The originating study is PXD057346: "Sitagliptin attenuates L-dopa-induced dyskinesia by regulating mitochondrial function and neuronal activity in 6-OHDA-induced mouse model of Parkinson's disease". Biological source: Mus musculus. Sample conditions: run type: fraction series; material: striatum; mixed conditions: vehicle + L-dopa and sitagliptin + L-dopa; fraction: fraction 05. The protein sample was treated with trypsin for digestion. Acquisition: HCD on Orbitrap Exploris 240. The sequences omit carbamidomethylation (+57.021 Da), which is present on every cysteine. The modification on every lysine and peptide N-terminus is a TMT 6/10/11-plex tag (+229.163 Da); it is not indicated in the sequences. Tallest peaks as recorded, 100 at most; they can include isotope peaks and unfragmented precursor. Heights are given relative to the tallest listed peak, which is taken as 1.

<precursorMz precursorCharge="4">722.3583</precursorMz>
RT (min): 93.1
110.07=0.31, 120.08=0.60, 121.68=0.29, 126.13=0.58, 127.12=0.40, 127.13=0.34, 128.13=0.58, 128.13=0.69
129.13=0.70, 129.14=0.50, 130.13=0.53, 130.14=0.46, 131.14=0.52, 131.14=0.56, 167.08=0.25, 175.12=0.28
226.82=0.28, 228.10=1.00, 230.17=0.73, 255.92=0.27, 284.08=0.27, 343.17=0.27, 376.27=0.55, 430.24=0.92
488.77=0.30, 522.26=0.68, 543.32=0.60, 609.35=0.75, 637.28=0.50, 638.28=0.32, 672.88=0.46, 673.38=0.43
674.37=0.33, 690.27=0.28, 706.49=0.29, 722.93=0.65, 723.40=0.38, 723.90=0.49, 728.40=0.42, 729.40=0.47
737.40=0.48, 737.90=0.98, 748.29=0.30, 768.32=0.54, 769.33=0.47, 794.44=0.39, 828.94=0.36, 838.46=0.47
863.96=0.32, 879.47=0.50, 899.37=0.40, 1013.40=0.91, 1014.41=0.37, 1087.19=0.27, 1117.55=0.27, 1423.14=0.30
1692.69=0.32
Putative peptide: AEIQGMKQELSTVNMMDEFAR
Reliability: very strong, 99%
Close rivals: none found
Chemical formula: C117[13C]8H206N30[15N]2O39S3
Error: -15.6 ppm
Share of listed intensity explained: 60%
Protein's organism: Mus musculus
Neutral mass: 2885.404 Da
Peak identities:
120.08  Imm-F
126.13  tag reporter
127.12  tag reporter
127.13  tag reporter
128.13  tag reporter
128.13  tag reporter
129.13  tag reporter
129.14  tag reporter
130.13  tag reporter
130.14  tag reporter
131.14  tag reporter
131.14  tag reporter
175.12  y1
230.17  intact tag
430.24  b2
522.26  y4
543.32  b3
637.28  y5
638.28  y5+i
672.88  b8^2
673.38  b8^2+i
674.37  int(QGMK)
728.40  b5
737.40  b9^2
768.32  y6
769.33  y6+i
828.94  b11-NH3^2
879.47  b12-NH3^2
899.37  y7
1013.40  y8
1014.41  y8+i